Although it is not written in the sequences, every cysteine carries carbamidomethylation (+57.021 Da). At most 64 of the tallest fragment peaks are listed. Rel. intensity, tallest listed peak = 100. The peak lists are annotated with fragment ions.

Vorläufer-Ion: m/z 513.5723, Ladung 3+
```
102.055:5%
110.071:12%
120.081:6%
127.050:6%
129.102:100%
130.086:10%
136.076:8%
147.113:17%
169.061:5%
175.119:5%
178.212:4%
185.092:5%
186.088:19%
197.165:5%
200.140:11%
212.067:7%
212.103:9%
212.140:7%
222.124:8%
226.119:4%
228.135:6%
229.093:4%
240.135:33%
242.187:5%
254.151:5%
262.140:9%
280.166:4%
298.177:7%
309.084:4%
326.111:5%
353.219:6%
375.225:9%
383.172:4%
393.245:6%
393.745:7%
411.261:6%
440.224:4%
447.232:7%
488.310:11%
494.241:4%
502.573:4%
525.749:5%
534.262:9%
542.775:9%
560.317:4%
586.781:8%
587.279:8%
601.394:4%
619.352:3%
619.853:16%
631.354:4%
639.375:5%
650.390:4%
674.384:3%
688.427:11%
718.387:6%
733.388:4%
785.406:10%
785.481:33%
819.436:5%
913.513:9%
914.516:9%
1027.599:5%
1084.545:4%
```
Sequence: unassigned
Precursor neutral mass: 1537.695 Da

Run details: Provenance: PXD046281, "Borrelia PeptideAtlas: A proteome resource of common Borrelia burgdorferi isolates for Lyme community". The sample was sourced from Borreliella burgdorferi. Sample conditions: run type: fraction series; strain: B31-5A4; extract: total proteome, high pH reversed-phase fractionation; fraction: fraction 14.